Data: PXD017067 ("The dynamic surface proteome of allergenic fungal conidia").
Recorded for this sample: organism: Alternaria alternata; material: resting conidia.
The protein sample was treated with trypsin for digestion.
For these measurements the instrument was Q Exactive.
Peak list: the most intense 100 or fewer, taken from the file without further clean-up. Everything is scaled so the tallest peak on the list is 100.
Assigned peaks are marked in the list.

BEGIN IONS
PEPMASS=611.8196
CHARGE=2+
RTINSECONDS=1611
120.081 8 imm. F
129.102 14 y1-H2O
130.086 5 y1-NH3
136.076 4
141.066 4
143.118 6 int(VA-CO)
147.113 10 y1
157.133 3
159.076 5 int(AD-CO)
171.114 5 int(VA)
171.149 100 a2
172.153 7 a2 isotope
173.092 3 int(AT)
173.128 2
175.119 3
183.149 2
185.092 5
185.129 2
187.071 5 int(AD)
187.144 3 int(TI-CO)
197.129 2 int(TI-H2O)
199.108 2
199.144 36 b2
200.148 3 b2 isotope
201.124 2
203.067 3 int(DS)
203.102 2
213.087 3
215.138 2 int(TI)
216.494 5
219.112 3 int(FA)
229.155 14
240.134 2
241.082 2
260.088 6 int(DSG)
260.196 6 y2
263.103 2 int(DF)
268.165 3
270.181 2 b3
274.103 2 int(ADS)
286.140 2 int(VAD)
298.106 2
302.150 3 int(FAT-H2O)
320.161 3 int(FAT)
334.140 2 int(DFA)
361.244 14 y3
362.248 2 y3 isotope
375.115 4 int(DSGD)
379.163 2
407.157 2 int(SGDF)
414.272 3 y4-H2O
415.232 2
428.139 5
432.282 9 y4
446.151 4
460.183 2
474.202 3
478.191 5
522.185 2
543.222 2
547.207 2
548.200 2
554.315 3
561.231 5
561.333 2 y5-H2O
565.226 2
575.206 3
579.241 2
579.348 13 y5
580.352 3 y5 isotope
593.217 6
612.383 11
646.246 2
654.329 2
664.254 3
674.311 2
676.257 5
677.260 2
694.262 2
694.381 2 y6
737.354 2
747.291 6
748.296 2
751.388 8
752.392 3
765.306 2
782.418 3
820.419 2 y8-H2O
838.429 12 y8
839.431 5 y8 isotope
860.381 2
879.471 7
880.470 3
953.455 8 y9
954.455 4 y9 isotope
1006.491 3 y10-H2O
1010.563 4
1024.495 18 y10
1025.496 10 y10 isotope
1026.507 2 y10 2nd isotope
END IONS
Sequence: VVADSGDFATIK
ID confidence: 0.99
Theoretical neutral mass: 1221.6241 Da
Explained intensity: 67%
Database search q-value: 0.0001